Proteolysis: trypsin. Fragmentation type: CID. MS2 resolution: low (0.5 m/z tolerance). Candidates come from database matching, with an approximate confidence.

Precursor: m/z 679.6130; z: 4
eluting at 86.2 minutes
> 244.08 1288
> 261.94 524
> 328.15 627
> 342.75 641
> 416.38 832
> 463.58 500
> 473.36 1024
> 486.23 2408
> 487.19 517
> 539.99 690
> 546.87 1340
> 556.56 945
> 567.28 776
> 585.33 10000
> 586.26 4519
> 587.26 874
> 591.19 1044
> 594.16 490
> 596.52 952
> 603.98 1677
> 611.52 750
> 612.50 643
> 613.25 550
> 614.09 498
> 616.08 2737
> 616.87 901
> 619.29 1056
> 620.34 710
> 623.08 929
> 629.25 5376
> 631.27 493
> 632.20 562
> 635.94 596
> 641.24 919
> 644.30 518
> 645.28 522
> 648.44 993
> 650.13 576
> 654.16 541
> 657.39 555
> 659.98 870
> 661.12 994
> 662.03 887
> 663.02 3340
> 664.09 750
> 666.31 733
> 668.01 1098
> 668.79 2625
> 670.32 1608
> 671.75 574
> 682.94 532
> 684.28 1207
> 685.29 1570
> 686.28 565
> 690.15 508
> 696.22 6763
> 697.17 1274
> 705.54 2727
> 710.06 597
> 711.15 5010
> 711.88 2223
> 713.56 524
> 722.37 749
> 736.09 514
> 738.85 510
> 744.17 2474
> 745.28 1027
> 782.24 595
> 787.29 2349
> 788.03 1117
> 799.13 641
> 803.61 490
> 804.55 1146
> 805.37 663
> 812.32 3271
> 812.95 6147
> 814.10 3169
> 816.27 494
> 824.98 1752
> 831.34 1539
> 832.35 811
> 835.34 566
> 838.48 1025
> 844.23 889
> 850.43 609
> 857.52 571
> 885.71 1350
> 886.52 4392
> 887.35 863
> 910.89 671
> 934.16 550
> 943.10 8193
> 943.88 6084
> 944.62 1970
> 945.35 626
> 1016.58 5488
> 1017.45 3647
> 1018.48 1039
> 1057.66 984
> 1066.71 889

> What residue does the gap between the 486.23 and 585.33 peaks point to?
That is a gap of 99.10, so it matches valine (V) (residue mass 99.07).

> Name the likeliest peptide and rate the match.
VSPWHDIPLHLGDGVFNFVVEIPK, probability 0.99

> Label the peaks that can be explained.
244.08 is y2 +PK, 486.23 is y4 +EI, 585.33 is y5 +V, 684.28 is y6 +V, 831.34 is y7 +F, 416.38 is y7++, 473.36 is y8++ +N, 546.87 is y9++ +F, 596.52 is y10++ +V, 711.15 is y13++ +GDG, 722.37 is b6, 835.34 is b7 +I, 648.44 is b11++, 812.32 is b15++, 943.10 is b17++ +FN, 629.25 is b17+++, 1016.58 is b18++ +F, 787.29 is b21+++ +VVE, 824.98 is b22+++ +I, 668.01 is b12-H2O++, 487.19 is y4 M+1, 586.26 is y5 M+1, 832.35 is y7 M+1

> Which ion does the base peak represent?
m/z 585.33 is assigned as y5, that is, the last 5 residues (VEIPK), charge 1+.

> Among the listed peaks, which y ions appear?
y2, y4, y5, y6, y7, y8, y9, y10 and y13.

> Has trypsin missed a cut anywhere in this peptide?
It has none.